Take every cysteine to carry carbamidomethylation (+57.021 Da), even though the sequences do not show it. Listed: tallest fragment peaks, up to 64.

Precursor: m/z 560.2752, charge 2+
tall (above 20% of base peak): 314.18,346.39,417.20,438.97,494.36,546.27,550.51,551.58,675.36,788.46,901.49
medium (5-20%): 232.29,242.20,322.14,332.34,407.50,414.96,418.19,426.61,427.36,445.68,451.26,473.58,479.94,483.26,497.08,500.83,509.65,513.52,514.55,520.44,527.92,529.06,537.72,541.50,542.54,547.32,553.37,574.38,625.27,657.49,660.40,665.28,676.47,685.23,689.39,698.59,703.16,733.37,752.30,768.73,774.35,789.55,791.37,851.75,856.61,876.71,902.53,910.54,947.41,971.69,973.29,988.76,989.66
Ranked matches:
- MSLIEEANGR, probability 99%
Modified residues: none
Chemical formula: C45H78N14O17S
Precursor error: -2.8 ppm
Share of listed intensity explained: 49%
Protein: Alpha-1,4 glucan phosphorylase (M408DRAFT_15942, A0A0C3BAQ6)
Protein's organism: Serendipita vermifera
Residues the ladder does not order: M1-S2, G9-R10
Assignments: y2 232.29 | b3-H2O 314.18 | b3 332.34 | y3 346.39 | y4 417.20 | y4 iso1 418.19 | b4-H2O 427.36 | y8^2 451.26 | y5 546.27 | y5 iso1 547.32 | parent-H2O^2 551.58 | b5 574.38 | y6 675.36 | y6 iso1 676.47 | b6-H2O 685.23 | b7 774.35 | y7 788.46 | y7 iso1 789.55 | y8 901.49 | y8 iso1 902.53

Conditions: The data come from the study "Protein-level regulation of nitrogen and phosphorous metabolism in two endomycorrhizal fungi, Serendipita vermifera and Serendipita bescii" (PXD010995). The sample originates from Serendipita vermifera MAFF 305830. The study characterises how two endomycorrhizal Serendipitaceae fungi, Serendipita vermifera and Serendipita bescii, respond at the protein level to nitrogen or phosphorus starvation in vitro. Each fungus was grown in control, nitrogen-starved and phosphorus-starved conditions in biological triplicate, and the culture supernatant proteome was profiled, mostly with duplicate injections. Recorded for this sample: method: 2D LC-MS/MS, LTQ Orbitrap. The peptides result from digestion with trypsin. Expect fragment mass errors of up to 0.5 m/z.